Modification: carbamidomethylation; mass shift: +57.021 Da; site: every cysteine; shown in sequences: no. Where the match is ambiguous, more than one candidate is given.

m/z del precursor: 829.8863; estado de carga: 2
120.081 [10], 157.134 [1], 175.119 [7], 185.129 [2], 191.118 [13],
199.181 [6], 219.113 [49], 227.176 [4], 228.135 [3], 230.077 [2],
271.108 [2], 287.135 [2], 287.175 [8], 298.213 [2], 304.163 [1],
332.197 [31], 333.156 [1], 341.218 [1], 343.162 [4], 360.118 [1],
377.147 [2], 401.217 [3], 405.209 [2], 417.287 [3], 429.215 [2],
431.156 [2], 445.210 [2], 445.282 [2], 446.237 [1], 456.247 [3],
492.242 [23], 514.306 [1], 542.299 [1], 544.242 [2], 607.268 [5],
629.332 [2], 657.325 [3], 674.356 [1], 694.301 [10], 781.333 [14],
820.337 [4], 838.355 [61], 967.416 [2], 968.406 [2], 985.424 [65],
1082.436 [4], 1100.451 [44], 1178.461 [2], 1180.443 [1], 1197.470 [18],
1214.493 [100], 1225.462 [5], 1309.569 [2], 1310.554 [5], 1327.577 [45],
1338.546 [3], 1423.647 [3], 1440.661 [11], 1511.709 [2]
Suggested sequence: FALLNDFGSSDSTER
Confidence in the match: 99%
Precursor error: -0.2 ppm; Cleavages seen: 14 of 14; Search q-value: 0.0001
Peak assignments: y11 1214.493, y9 985.424, y8 838.355, b2 219.113, y12 1327.577, y10 1100.451, b3 332.197, y4 492.242, y11-NH3 1197.470, y7 781.333, a2 191.118, y13 1440.661, y6 694.301, imm(F) 120.081, y1 175.119, int. LL-CO 199.181, y12-NH3 1310.554, y5 607.268, int. LL 227.176, int. LND 343.162, y8-H2O 820.337, y10-H2O 1082.436, a4 417.287, y13-NH3 1423.647, b6-NH3 657.325, int. LLND 456.247, int. LN 228.135, int. ND 230.077, int. AL 185.129, y9-NH3 968.406, y9-H2O 967.416, b4 445.282, int. NDF 377.147, y3 405.209, y2-NH3 287.135, y14 1511.709, int. ALL 298.213, y12-H2O 1309.569, b5-NH3 542.299, int. LLN 341.218, b6 674.356, y2 304.163, int. AL-CO 157.134

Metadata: The study's record names Spodoptera frugiperda and Trichoplusia ni. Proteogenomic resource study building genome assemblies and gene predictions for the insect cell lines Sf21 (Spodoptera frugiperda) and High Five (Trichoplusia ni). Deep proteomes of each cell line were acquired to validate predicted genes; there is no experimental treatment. Sample conditions: strain: High Five; material: cells; extract: tryptic peptides, high pH reversed-phase prefractionated; method: MaxQuant Andromeda peak list, HCD FTMS. Protein cleavage by trypsin. The software merged each recognised isotope cluster into one peak at charge 1.